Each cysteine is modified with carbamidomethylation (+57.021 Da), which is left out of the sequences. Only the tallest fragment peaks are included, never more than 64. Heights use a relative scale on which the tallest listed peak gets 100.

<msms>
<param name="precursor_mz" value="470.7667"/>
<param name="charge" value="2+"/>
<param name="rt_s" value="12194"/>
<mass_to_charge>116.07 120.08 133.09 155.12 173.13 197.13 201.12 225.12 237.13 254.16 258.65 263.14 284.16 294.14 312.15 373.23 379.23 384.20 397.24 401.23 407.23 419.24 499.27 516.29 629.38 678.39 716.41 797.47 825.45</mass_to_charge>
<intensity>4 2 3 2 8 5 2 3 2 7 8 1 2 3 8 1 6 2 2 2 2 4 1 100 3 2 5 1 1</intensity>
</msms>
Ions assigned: 116.07 = y1; 263.14 = y2; 419.24 = y3; 516.29 = y4; 258.65 = y4(2+); 629.38 = y5; 716.41 = y6; 225.12 = b2; 312.15 = b3; 678.39 = b6; 825.45 = b7; 401.23 = y3-H2O; 499.27 = y4-NH3; 294.14 = b3-H2O; 407.23 = b4-H2O; 197.13 = a2; 284.16 = a3; 797.47 = a7; 173.13 = internal LS-CO; 201.12 = internal LS; 254.16 = internal PR; 120.08 = F immonium
Peptide: [-17.0265]-QLSLPRFP [0.99]
Calculated monoisotopic mass: 939.5178 Da; Share of listed intensity explained: 91%; Protein match: Proline-rich protein 4 (PRR4, Q16378); Protein positions: 101-108; Neutral mass: 939.519 Da

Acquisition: Taxonomy: Homo sapiens. Tandem mass spectra were obtained by HCD.